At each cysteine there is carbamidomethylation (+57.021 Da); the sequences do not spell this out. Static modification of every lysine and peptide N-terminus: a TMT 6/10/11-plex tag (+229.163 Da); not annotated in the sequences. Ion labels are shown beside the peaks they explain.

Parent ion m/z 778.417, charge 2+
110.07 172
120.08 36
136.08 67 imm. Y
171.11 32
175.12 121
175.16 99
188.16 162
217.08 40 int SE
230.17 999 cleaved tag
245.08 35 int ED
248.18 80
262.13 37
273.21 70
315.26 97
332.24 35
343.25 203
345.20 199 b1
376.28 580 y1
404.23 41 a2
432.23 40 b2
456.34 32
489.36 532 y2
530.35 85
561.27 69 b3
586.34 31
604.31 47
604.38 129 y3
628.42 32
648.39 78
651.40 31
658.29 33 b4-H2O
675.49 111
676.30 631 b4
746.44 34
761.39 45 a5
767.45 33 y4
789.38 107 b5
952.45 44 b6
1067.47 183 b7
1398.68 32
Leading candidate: DSEDIYN[+0.9840]LK
P(correct): 99%
Modified residues: deamidation on N7; Elemental formula: C63[13C]8H112N12[15N]2O24; Calculated mass: 1554.8183 Da; Bond coverage: 8 of 8; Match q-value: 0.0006; Protein: Carboxymethylenebutenolidase homolog (CMBL, Q96DG6); Location: 160-168; Organism: Homo sapiens; Observed mass: 1554.819 Da; Order taken from the database: none

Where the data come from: The sample derives from Homo sapiens. Sample details: strain: KKU-100; material: biliary tract cancer cells; extract: whole proteome. Digest: trypsin. For these measurements the instrument was Q Exactive.